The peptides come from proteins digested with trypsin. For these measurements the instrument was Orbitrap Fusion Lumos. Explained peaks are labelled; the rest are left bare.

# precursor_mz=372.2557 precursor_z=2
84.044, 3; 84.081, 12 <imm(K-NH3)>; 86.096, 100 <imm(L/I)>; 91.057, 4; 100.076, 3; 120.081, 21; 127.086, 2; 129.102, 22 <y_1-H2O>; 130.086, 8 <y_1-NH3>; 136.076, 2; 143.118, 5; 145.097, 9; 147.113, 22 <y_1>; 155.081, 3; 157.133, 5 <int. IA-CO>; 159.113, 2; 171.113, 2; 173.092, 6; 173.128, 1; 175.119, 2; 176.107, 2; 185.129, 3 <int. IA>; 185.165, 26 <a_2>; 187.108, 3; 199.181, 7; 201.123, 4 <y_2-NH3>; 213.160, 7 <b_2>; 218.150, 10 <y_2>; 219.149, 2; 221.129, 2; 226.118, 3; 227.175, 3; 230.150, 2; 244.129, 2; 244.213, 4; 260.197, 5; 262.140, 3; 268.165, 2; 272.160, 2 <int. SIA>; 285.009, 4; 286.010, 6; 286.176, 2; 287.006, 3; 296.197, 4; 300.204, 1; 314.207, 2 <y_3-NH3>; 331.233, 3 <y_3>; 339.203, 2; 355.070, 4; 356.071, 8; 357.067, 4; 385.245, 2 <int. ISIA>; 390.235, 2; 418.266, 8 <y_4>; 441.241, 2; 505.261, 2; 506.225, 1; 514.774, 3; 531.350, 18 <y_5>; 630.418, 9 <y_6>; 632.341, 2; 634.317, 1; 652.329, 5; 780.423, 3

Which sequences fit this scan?
IVISIAK
Reliability: 0.99

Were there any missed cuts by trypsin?
No, none.